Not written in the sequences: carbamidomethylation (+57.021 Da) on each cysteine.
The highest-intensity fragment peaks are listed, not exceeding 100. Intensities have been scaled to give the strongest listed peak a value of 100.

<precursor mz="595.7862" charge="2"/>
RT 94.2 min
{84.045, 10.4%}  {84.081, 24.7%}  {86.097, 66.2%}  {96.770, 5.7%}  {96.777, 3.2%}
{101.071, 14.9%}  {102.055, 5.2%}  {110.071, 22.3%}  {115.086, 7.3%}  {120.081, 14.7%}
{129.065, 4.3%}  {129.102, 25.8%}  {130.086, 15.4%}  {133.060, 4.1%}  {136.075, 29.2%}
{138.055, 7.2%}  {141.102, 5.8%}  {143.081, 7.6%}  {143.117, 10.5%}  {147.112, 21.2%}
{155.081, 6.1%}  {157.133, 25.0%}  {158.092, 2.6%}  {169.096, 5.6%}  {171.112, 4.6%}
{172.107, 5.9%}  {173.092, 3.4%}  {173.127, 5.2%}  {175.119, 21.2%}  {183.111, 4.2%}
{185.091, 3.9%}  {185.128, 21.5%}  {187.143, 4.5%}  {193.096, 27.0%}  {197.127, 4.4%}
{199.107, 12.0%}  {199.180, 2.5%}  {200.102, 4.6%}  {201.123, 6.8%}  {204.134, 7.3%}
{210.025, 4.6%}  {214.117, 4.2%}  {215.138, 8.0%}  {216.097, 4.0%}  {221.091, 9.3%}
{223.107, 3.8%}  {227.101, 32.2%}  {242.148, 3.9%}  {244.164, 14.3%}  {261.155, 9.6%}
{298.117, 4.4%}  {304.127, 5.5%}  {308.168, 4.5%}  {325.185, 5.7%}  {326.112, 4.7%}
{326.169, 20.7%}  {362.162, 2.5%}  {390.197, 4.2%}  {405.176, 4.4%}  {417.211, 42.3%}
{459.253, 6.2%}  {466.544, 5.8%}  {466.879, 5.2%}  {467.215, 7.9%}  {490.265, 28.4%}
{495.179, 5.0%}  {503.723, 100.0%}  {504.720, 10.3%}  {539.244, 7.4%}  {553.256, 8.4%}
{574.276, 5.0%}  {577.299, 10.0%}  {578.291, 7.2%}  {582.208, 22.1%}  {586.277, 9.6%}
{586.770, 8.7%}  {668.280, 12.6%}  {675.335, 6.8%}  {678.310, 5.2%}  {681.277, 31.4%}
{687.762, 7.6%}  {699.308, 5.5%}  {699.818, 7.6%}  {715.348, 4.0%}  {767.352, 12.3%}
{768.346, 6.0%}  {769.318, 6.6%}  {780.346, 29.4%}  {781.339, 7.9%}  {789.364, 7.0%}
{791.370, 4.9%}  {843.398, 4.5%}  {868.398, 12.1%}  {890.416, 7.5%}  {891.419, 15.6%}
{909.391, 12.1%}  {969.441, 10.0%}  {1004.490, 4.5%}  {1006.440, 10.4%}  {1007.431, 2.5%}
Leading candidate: LAPEVVSCCR (prob. 99%)
Mods: only the fixed ones
Formula: C48H83N15O16S2
Calculated monoisotopic mass: 1189.5584 Da
Error: -0.4 ppm
Explained intensity: 34%
Bonds covered: 8 of 9
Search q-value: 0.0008
Measured neutral mass: 1189.558 Da
What each peak is: y1 175.12 | y3 495.18 | y4 582.21 | y5 681.28 | y6 780.35 | y7 909.39 | y8 1006.44 | y8²⁺ 503.72 | y9²⁺ 539.24 | b2 185.13 | y1-NH3 158.09 | a2 157.13 | internal-PEV 326.17 | E-H2O immonium 84.05 | L/I immonium 86.10 | E immonium 102.06

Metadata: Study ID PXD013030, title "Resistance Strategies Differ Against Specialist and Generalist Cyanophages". Conditions of this sample: organism: Synechococcus; treatment: cyanophage infection. Enzyme used for proteolysis: trypsin. Acquisition details: instrument Q Exactive, fragmentation HCD.